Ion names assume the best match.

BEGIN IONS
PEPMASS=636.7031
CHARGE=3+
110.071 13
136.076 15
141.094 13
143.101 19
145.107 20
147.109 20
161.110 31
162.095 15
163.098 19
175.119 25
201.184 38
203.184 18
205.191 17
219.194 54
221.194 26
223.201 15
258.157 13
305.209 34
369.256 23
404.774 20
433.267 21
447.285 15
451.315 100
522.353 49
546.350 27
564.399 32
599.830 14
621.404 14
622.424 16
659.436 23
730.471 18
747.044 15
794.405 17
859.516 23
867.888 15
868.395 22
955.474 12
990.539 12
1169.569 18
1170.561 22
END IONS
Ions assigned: y1 +K[iTRAQ8plex] at 451.315, y2 +I at 564.399, b1 +[iTRAQ8plex]-Q at 433.267, b2 +L at 546.350, b3 +L at 659.436, b4 +A at 730.471, b5 +E at 859.516, tag ion at 305.209
Likeliest peptide: [iTRAQ8plex]-QLLAEN[Deamidated]GGQQIK[iTRAQ8plex] (confidence 0.55); [iTRAQ8plex]-QLLAENGGQQ[Deamidated]IK[iTRAQ8plex] (confidence 0.20); [iTRAQ8plex]-QLLAENGGQ[Deamidated]QIK[iTRAQ8plex] (confidence 0.15)
The site of the modification is ambiguous.
Source protein: Pyruvate kinase (PK3, Q2TSW8) | Residues: 238-249

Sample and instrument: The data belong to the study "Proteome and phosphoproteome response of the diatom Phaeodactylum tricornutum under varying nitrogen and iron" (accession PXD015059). organism=Phaeodactylum tricornutum. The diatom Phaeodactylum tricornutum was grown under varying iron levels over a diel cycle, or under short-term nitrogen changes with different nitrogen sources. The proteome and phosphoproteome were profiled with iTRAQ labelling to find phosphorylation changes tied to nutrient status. Sample conditions: material: cells. The proteins underwent trypsin digestion. Tandem mass spectra were obtained on LTQ Orbitrap Velos.